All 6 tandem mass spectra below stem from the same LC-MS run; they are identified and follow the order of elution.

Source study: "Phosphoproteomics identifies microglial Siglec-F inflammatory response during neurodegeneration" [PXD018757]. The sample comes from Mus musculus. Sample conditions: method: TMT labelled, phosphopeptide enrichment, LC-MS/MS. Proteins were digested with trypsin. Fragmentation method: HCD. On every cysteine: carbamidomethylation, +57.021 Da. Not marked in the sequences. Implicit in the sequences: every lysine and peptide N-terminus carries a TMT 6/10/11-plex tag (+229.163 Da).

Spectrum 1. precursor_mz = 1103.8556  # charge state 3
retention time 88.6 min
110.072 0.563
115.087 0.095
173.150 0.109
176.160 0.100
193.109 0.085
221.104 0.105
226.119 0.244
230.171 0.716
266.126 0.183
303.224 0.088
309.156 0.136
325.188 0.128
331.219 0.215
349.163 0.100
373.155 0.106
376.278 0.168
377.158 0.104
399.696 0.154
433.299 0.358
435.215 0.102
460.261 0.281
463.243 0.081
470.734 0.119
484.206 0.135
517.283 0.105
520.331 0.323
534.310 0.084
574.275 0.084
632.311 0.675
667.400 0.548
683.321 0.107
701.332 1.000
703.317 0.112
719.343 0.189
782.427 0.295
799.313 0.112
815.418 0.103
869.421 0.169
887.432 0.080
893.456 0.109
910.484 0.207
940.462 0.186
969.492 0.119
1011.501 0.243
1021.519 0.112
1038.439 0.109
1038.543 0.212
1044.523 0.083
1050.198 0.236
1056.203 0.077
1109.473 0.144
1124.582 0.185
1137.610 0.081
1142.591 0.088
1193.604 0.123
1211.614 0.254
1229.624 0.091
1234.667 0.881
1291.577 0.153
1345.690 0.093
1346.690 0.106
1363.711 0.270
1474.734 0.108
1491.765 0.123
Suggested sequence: TEGDS(+79.97)PAAALSPQM(+15.99)HQEPVQQDFSGK
Confidence: 0.99
Close rivals: none found
Intensity explained: 77%; Bonds covered: 18 of 25; Taxon: Mus musculus; Observed mass: 3308.545 Da
Labelled peaks:
110.072 0.563 H immonium
115.087 0.095 ?
173.150 0.109 ?
176.160 0.100 ?
193.109 0.085 ?
221.104 0.105 ?
226.119 0.244 PQ internal
230.171 0.716 whole tag
266.126 0.183 HQ internal
303.224 0.088 a1
309.156 0.136 ?
325.188 0.128 PVQ internal
331.219 0.215 b1
349.163 0.100 ?
373.155 0.106 PQM(+15.99) internal
376.278 0.168 y1
377.158 0.104 ?
399.696 0.154 ?
433.299 0.358 y2
435.215 0.102 ?
460.261 0.281 b2
463.243 0.081 ?
470.734 0.119 ?
484.206 0.135 ?
517.283 0.105 b3
520.331 0.323 y3
534.310 0.084 ?
574.275 0.084 ?
632.311 0.675 b4
667.400 0.548 y4
683.321 0.107 ?
701.332 1.000 b5-H3PO4
703.317 0.112 ?
719.343 0.189 ?
782.427 0.295 y5
799.313 0.112 b5
815.418 0.103 ?
869.421 0.169 b7-H3PO4
887.432 0.080 ?
893.456 0.109 y6-NH3
910.484 0.207 y6
940.462 0.186 b8-H3PO4
969.492 0.119 ?
1011.501 0.243 b9-H3PO4
1021.519 0.112 y7-NH3
1038.439 0.109 b8
1038.543 0.212 y7
1044.523 0.083 ?
1050.198 0.236 ?
1056.203 0.077 ?
1109.473 0.144 b9
1124.582 0.185 b10-H3PO4
1137.610 0.081 y8
1142.591 0.088 ?
1193.604 0.123 ?
1211.614 0.254 b11-H3PO4
1229.624 0.091 ?
1234.667 0.881 y9
1291.577 0.153 b11-H2O
1345.690 0.093 y10-H2O
1346.690 0.106 y10-NH3
1363.711 0.270 y10
1474.734 0.108 y11-NH3
1491.765 0.123 y11

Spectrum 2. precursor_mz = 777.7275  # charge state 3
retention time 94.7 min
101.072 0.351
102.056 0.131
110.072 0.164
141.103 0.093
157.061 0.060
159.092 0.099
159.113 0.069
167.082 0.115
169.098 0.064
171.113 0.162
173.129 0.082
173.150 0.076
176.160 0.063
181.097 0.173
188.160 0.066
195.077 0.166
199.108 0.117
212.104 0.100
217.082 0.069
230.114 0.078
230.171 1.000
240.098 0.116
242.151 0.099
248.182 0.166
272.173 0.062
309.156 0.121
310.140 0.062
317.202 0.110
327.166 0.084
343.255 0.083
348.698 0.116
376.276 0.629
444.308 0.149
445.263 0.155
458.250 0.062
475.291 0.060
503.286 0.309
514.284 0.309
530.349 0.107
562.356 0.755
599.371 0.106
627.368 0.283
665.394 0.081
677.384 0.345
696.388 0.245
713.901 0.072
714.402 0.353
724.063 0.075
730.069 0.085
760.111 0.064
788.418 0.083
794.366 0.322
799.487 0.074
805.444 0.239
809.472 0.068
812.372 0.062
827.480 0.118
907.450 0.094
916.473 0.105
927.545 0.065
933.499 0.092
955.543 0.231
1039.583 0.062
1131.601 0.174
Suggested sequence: SQS(+79.97)LSLQM(+15.99)PTQQDWK
Confidence: 0.99
Close rivals: none found
Intensity explained: 67%; Bonds covered: 9 of 14; Taxon: Mus musculus; Observed mass: 2330.161 Da
Labelled peaks:
101.072 0.351 Q immonium
102.056 0.131 ?
110.072 0.164 ?
141.103 0.093 ?
157.061 0.060 ?
159.092 0.099 W immonium
159.113 0.069 ?
167.082 0.115 ?
169.098 0.064 ?
171.113 0.162 PT-CO internal
173.129 0.082 ?
173.150 0.076 ?
176.160 0.063 ?
181.097 0.173 PT-H2O internal
188.160 0.066 ?
195.077 0.166 ?
199.108 0.117 PT internal
212.104 0.100 TQ-H2O internal
217.082 0.069 ?
230.114 0.078 TQ internal
230.171 1.000 whole tag
240.098 0.116 ?
242.151 0.099 LQ internal
248.182 0.166 ?
272.173 0.062 ?
309.156 0.121 PTQ-H2O internal
310.140 0.062 ?
317.202 0.110 b1
327.166 0.084 PTQ internal
343.255 0.083 ?
348.698 0.116 ?
376.276 0.629 y1
444.308 0.149 ?
445.263 0.155 b2
458.250 0.062 y5-H2O²⁺
475.291 0.060 ?
503.286 0.309 ?
514.284 0.309 b3-H3PO4
530.349 0.107 ?
562.356 0.755 y2
599.371 0.106 ?
627.368 0.283 b4-H3PO4
665.394 0.081 ?
677.384 0.345 y3
696.388 0.245 ?
713.901 0.072 ?
714.402 0.353 b5-H3PO4
724.063 0.075 ?
730.069 0.085 ?
760.111 0.064 ?
788.418 0.083 y4-NH3
794.366 0.322 b5-H2O
799.487 0.074 ?
805.444 0.239 y4
809.472 0.068 ?
812.372 0.062 b5
827.480 0.118 b6-H3PO4
907.450 0.094 b6-H2O
916.473 0.105 y5-NH3
927.545 0.065 ?
933.499 0.092 y5
955.543 0.231 b7-H3PO4
1039.583 0.062 ?
1131.601 0.174 y7

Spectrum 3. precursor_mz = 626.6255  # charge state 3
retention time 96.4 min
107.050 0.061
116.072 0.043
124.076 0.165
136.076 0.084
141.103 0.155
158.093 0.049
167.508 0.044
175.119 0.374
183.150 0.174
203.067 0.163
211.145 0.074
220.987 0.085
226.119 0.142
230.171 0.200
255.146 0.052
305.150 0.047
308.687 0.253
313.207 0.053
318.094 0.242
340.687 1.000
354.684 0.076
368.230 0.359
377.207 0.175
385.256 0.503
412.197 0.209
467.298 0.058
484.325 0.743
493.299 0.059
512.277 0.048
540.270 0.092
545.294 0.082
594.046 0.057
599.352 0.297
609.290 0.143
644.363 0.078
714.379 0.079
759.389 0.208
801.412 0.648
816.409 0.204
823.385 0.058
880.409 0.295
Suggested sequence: M(+15.99)YS(+79.97)VDGVSDDVPIR
Confidence: 0.99
Close rivals: none found
Intensity explained: 61%; Bonds covered: 8 of 13; Taxon: Mus musculus; Observed mass: 1876.855 Da
Labelled peaks:
107.050 0.061 ?
116.072 0.043 ?
124.076 0.165 ?
136.076 0.084 Y immonium
141.103 0.155 ?
158.093 0.049 y1-NH3
167.508 0.044 ?
175.119 0.374 y1
183.150 0.174 PI-CO internal
203.067 0.163 SD internal
211.145 0.074 PI internal
220.987 0.085 ?
226.119 0.142 ?
230.171 0.200 whole tag
255.146 0.052 ?
305.150 0.047 ?
308.687 0.253 ?
313.207 0.053 ?
318.094 0.242 SDD internal
340.687 1.000 ?
354.684 0.076 ?
368.230 0.359 y3-NH3
377.207 0.175 b1
385.256 0.503 y3
412.197 0.209 ?
467.298 0.058 y4-NH3
484.325 0.743 y4
493.299 0.059 ?
512.277 0.048 a2
540.270 0.092 b2
545.294 0.082 ?
594.046 0.057 ?
599.352 0.297 y5
609.290 0.143 b3-H3PO4
644.363 0.078 ?
714.379 0.079 y6
759.389 0.208 ?
801.412 0.648 y7
816.409 0.204 ?
823.385 0.058 b5-H3PO4
880.409 0.295 b6-H3PO4

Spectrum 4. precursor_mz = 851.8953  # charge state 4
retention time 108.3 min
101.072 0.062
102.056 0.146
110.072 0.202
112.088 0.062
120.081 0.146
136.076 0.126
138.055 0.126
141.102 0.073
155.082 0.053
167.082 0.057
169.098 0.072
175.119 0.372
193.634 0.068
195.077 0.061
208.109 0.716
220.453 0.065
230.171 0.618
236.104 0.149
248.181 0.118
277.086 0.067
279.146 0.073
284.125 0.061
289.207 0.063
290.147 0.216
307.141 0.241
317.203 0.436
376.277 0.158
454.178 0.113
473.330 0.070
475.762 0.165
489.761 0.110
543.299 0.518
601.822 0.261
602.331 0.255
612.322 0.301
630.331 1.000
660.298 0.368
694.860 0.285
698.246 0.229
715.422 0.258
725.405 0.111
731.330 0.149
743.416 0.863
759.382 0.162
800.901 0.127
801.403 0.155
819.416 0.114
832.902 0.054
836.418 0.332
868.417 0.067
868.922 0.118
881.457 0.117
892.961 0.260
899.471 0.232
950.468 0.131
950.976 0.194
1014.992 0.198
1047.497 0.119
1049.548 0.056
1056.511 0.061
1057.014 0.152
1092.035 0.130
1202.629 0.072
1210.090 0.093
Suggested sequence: SPESLSS(+79.97)PAM(+15.99)EDLAM(+15.99)EWGGKAPGSEDR
Confidence: 0.85
Close rivals: SPESLS(+79.97)SPAM(+15.99)EDLAM(+15.99)EWGGKAPGSEDR, 0.10
Intensity explained: 60%; Bonds covered: 13 of 26; Taxon: Mus musculus; Observed mass: 3403.552 Da
Labelled peaks (best match):
101.072 0.062 ?
102.056 0.146 E immonium
110.072 0.202 ?
112.088 0.062 R-NH3 immonium
120.081 0.146 ?
136.076 0.126 ?
138.055 0.126 ?
141.102 0.073 PA-CO internal
155.082 0.053 PG internal
167.082 0.057 ?
169.098 0.072 PA internal
175.119 0.372 y1
193.634 0.068 ?
195.077 0.061 ?
208.109 0.716 ?
220.453 0.065 ?
230.171 0.618 whole tag
236.104 0.149 ?
248.181 0.118 ?
277.086 0.067 M(+15.99)E internal
279.146 0.073 ?
284.125 0.061 ?
289.207 0.063 a1
290.147 0.216 y2
307.141 0.241 ?
317.203 0.436 b1
376.277 0.158 ?
454.178 0.113 ?
473.330 0.070 ?
475.762 0.165 ?
489.761 0.110 ?
543.299 0.518 b3
601.822 0.261 y10²⁺
602.331 0.255 ?
612.322 0.301 b4-H2O
630.331 1.000 b4
660.298 0.368 y6
694.860 0.285 y11²⁺
698.246 0.229 ?
715.422 0.258 a5
725.405 0.111 b5-H2O
731.330 0.149 y7
743.416 0.863 b5
759.382 0.162 y12²⁺
800.901 0.127 y13-CH4SO²⁺
801.403 0.155 y13-CH4SO²⁺ iso1
819.416 0.114 ?
832.902 0.054 y13²⁺
836.418 0.332 y14-CH4SO²⁺
868.417 0.067 y14²⁺
868.922 0.118 y14²⁺ iso1
881.457 0.117 ?
892.961 0.260 ?
899.471 0.232 b7-H3PO4
950.468 0.131 ?
950.976 0.194 ?
1014.992 0.198 ?
1047.497 0.119 ?
1049.548 0.056 ?
1056.511 0.061 ?
1057.014 0.152 ?
1092.035 0.130 ?
1202.629 0.072 y10
1210.090 0.093 ?

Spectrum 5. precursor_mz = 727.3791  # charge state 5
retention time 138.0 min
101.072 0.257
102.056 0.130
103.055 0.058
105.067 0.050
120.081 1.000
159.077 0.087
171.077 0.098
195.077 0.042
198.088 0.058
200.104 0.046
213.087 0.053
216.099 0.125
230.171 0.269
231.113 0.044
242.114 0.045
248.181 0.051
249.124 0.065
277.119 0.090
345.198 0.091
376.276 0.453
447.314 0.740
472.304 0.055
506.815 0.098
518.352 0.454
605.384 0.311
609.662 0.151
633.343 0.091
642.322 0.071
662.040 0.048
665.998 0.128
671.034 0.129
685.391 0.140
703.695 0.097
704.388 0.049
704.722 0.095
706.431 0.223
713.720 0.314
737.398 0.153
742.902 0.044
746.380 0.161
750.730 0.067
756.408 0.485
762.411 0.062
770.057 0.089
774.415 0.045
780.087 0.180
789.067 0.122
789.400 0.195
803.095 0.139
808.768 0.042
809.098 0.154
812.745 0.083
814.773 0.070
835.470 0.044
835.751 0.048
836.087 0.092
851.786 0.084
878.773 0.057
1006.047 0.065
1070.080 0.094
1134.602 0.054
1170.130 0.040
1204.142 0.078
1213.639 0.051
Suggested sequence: DQKLS(+79.97)ELDDRADALQAGASQFETSAAK
Confidence: 0.99
Close rivals: none found
Intensity explained: 65%; Bonds covered: 15 of 26; Observed mass: 3631.859 Da
Labelled peaks:
101.072 0.257 Q immonium
102.056 0.130 E immonium
103.055 0.058 ?
105.067 0.050 ?
120.081 1.000 F immonium
159.077 0.087 AS internal
171.077 0.098 ?
195.077 0.042 ?
198.088 0.058 SQ-H2O internal
200.104 0.046 QA internal
213.087 0.053 ?
216.099 0.125 SQ internal
230.171 0.269 whole tag
231.113 0.044 ?
242.114 0.045 ?
248.181 0.051 ?
249.124 0.065 FE-CO internal
277.119 0.090 FE internal
345.198 0.091 b1
376.276 0.453 y1
447.314 0.740 y2
472.304 0.055 b4²⁺
506.815 0.098 b5-H3PO4²⁺
518.352 0.454 y3
605.384 0.311 y4
609.662 0.151 ?
633.343 0.091 ?
642.322 0.071 b12³⁺
662.040 0.048 ?
665.998 0.128 b13³⁺
671.034 0.129 ?
685.391 0.140 b8-H3PO4²⁺
703.695 0.097 b14³⁺
704.388 0.049 ?
704.722 0.095 ?
706.431 0.223 y5
713.720 0.314 ?
737.398 0.153 ?
742.902 0.044 b9-H3PO4²⁺
746.380 0.161 b15³⁺
750.730 0.067 ?
756.408 0.485 ?
762.411 0.062 ?
770.057 0.089 b16³⁺
774.415 0.045 ?
780.087 0.180 ?
789.067 0.122 b17³⁺
789.400 0.195 b17³⁺ iso1
803.095 0.139 ?
808.768 0.042 ?
809.098 0.154 ?
812.745 0.083 b18³⁺
814.773 0.070 ?
835.470 0.044 y6
835.751 0.048 ?
836.087 0.092 ?
851.786 0.084 ?
878.773 0.057 ?
1006.047 0.065 b14-H3PO4²⁺
1070.080 0.094 b15-H3PO4²⁺
1134.602 0.054 ?
1170.130 0.040 ?
1204.142 0.078 ?
1213.639 0.051 ?

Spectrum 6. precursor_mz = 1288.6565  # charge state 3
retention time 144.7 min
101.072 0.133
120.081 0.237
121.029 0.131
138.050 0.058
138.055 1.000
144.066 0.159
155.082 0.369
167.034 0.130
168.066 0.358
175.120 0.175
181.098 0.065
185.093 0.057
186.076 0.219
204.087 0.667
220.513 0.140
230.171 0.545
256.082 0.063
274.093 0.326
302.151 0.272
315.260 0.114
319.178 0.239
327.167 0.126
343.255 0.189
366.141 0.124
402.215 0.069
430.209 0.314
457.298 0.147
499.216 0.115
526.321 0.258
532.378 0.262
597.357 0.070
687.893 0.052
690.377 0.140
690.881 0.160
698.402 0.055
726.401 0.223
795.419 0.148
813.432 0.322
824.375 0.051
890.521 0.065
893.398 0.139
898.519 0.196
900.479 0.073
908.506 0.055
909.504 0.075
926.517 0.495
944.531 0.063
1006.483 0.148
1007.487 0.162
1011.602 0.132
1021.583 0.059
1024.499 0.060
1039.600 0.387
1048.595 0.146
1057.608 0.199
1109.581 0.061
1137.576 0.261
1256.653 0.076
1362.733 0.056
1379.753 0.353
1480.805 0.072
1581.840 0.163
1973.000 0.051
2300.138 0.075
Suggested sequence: LGGS(+79.97)AESLIPGFQPTQGDAFTTPSFSAGTAEKR
Confidence: 0.99
Close rivals: none found
Intensity explained: 55%; Bonds covered: 13 of 32; Taxon: Mus musculus; Observed mass: 3862.948 Da
Labelled peaks:
101.072 0.133 Q immonium
120.081 0.237 F immonium
121.029 0.131 ?
138.050 0.058 ?
138.055 1.000 ?
144.066 0.159 ?
155.082 0.369 ?
167.034 0.130 ?
168.066 0.358 ?
175.120 0.175 y1
181.098 0.065 ?
185.093 0.057 ?
186.076 0.219 ?
204.087 0.667 ?
220.513 0.140 ?
230.171 0.545 whole tag
256.082 0.063 ?
274.093 0.326 ?
302.151 0.272 PGF internal
315.260 0.114 a1
319.178 0.239 ?
327.167 0.126 QPT internal
343.255 0.189 b1
366.141 0.124 ?
402.215 0.069 ?
430.209 0.314 PGFQ internal
457.298 0.147 b3
499.216 0.115 PTQGD internal
526.321 0.258 b4-H3PO4
532.378 0.262 y2
597.357 0.070 b5-H3PO4
687.893 0.052 ?
690.377 0.140 y11²⁺
690.881 0.160 y11²⁺ iso1
698.402 0.055 ?
726.401 0.223 b6-H3PO4
795.419 0.148 ?
813.432 0.322 b7-H3PO4
824.375 0.051 b6
890.521 0.065 y6
893.398 0.139 b7-H2O
898.519 0.196 ?
900.479 0.073 y15²⁺
908.506 0.055 ?
909.504 0.075 ?
926.517 0.495 b8-H3PO4
944.531 0.063 y7-NH3
1006.483 0.148 b8-H2O
1007.487 0.162 b8-H2O iso1
1011.602 0.132 ?
1021.583 0.059 ?
1024.499 0.060 b8
1039.600 0.387 b9-H3PO4
1048.595 0.146 y8
1057.608 0.199 ?
1109.581 0.061 a9
1137.576 0.261 b9
1256.653 0.076 ?
1362.733 0.056 y11-NH3
1379.753 0.353 y11
1480.805 0.072 y12
1581.840 0.163 y13
1973.000 0.051 ?
2300.138 0.075 ?